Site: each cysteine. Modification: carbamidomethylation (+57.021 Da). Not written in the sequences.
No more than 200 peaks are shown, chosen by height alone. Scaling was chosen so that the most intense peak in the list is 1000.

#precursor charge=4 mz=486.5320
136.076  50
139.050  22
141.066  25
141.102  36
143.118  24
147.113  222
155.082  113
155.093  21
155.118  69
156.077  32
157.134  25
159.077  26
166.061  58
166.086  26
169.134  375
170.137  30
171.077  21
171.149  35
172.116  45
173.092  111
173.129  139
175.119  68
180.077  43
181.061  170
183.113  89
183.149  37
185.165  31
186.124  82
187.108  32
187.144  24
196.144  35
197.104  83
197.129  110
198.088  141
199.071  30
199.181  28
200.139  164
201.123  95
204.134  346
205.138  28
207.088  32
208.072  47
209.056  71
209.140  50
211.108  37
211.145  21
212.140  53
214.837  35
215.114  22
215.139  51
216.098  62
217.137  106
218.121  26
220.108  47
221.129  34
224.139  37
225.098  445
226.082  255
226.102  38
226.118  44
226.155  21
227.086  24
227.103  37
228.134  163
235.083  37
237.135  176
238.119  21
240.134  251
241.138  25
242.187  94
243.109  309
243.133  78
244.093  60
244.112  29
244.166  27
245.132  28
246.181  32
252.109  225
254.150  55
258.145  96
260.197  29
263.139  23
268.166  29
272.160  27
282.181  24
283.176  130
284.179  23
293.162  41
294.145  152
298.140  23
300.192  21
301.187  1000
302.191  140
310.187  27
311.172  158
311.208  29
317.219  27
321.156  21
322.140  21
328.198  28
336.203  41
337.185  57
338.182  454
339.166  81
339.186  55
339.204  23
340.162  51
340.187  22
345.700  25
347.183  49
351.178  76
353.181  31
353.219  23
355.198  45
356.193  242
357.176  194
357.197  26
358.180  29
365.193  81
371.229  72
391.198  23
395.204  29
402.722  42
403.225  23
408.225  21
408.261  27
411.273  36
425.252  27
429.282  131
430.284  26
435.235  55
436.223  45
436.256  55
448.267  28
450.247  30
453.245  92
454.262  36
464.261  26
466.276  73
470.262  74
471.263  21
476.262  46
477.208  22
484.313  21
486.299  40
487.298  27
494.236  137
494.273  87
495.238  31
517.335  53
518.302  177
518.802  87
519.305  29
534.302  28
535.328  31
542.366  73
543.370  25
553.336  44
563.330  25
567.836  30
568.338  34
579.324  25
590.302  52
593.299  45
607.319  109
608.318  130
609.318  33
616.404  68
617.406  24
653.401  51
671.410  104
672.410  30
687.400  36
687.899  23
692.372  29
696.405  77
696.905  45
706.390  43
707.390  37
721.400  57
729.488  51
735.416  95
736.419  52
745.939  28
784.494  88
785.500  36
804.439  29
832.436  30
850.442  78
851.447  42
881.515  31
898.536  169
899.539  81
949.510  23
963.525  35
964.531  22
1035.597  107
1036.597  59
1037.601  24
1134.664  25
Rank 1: QNIPVGTVVHNIELKPGK
Estimated probability: 0.99
Modified residues: none
Share of listed intensity explained: 67%
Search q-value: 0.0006
Protein match: Large ribosomal subunit protein uL2 (rplB, P60431)
Organism: Staphylococcus aureus
Precursor neutral mass: 1942.099 Da
Cleavage: one end was not made by the enzyme
Assigned peaks:
m/z 141.066: int(GT-H2O)
m/z 147.113: y1
m/z 155.082: int(PG)
m/z 159.077: int(GT)
m/z 169.134: int(PV-CO)
m/z 170.137: int(PV-CO) iso1
m/z 173.129: int(TV-CO)
m/z 183.113: int(TV-H2O)
m/z 183.149: int(IP-CO)
m/z 186.124: y2-H2O
m/z 187.108: y2-NH3
m/z 197.129: int(PV)
m/z 200.139: int(NI-CO)
m/z 201.123: int(TV)
m/z 204.134: y2
m/z 205.138: y2 iso1
m/z 209.140: int(VH-CO)
m/z 211.145: int(IP)
m/z 215.114: a2
m/z 215.139: int(IE-CO)
m/z 225.098: b2-H2O
m/z 226.082: b2-NH3
m/z 226.102: b2-H2O iso1
m/z 226.155: int(KP)
m/z 228.134: int(NI)
m/z 237.135: int(VH)
m/z 240.134: int(VGT-H2O)
m/z 241.138: int(VGT-H2O) iso1
m/z 242.187: int(LK)
m/z 243.109: b2
m/z 243.133: int(IE)
m/z 244.112: b2 iso1
m/z 252.109: int(HN)
m/z 254.150: int(PVG)
m/z 258.145: int(VGT)
m/z 282.181: int(TVV-H2O)
m/z 283.176: y3-H2O
m/z 284.179: y3-H2O iso1
m/z 300.192: int(TVV)
m/z 301.187: y3
m/z 302.191: y3 iso1
m/z 328.198: a3
m/z 336.203: int(VVH)
m/z 338.182: b3-H2O
m/z 339.166: b3-NH3
m/z 339.186: b3-H2O iso1
m/z 340.187: b3-H2O iso2
m/z 351.178: int(VHN)
m/z 353.219: int(ELK-H2O)
m/z 355.198: int(PVGT)
m/z 356.193: b3
m/z 357.176: int(NIE)
m/z 357.197: b3 iso1
m/z 358.180: int(NIE) iso1
m/z 365.193: int(HNI)
m/z 371.229: int(ELK)
m/z 411.273: y4-H2O
m/z 425.252: a4
m/z 429.282: y4
m/z 430.284: y4 iso1
m/z 435.235: b4-H2O
m/z 436.223: b4-NH3
m/z 450.247: int(VVHN)
m/z 453.245: b4
m/z 464.261: int(VHNI)
m/z 470.262: int(NIEL)
m/z 471.263: int(NIEL) iso1
m/z 484.313: int(IELK)
m/z 494.236: int(HNIE)
m/z 495.238: int(HNIE) iso1
m/z 518.302: y9++
m/z 518.802: y9++ iso1
m/z 519.305: y9++ iso2
m/z 534.302: b5-H2O
m/z 542.366: y5
m/z 543.370: y5 iso1
m/z 553.336: int(PVGTVV)
m/z 567.836: y10++
m/z 568.338: y10++ iso1
m/z 653.401: y6-H2O
m/z 671.410: y6
m/z 672.410: y6 iso1
m/z 687.400: y13-H2O++
m/z 687.899: y13-H2O++ iso1
m/z 692.372: b7-H2O
m/z 696.405: y13++
m/z 696.905: y13++ iso1
m/z 745.939: y14++
m/z 784.494: y7
m/z 785.500: y7 iso1
m/z 881.515: y8-NH3
m/z 898.536: y8
m/z 899.539: y8 iso1
m/z 1035.597: y9
m/z 1036.597: y9 iso1
m/z 1037.601: y9 iso2
m/z 1134.664: y10

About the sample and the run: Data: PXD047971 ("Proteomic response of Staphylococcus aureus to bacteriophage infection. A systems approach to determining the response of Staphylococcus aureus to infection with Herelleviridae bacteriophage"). Derived from Staphylococcus aureus. Recorded for this sample: strain: SA191REV (sequence type 239); material: cells; medium: LB. Digestion protease: trypsin. Instrument for these spectra: Q Exactive HF.